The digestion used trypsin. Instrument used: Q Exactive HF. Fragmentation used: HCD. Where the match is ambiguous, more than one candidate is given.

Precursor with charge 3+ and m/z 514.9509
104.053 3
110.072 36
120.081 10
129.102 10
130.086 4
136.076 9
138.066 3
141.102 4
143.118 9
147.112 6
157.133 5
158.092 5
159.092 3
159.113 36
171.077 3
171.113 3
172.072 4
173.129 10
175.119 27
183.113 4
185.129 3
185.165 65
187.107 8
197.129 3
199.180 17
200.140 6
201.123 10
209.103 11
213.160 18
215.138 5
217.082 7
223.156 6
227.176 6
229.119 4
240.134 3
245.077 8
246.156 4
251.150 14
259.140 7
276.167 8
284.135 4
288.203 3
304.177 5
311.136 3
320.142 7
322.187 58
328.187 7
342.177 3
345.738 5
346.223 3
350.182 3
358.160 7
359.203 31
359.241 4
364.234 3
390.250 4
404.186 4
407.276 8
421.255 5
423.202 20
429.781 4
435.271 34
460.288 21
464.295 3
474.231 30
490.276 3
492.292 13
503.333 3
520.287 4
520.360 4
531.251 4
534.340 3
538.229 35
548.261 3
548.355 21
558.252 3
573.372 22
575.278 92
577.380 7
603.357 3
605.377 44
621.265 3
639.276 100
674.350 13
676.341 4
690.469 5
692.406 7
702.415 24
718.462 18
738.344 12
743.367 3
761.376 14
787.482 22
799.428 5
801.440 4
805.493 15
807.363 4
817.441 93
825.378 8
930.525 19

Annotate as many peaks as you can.
y1: 175.12
y2: 276.17
y3: 423.20
y4: 538.23
y5: 639.28
y5(2+): 320.14
y6: 738.34
y7: 825.38
b2: 185.13
b3: 322.19
b4: 435.27
b5: 548.36
b6: 605.38
b7: 718.46
b8: 805.49
y1-NH3: 158.09
y2-NH3: 259.14
y3-CH4SO: 359.20
y4-CH4SO: 474.23
y5-CH4SO: 575.28
y5-H2O: 621.27
y5-H2O(2+): 311.14
y6-CH4SO: 674.35
y7-CH4SO: 761.38
y7-H2O: 807.36
y7-H2O(2+): 404.19
b3-H2O: 304.18
b8-H2O: 787.48
a2: 157.13
a4: 407.28
a5: 520.36
a6: 577.38
a7: 690.47
int. HLL: 364.23
int. HLLG: 421.26
M immonium: 104.05
H immonium: 110.07

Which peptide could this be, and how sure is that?
IAHLLGLSVTDM[+15.9949]TR
Chance of being right: 0.99
Further peaks fit a co-eluting peptide: VLDELTLAR, 2+, precursor 515.30. Ions: b2 213.16, y2 246.16, b3 328.19, y3 359.24, y4 460.29, y5 573.37, y6 702.42, y7 817.44, y8 930.53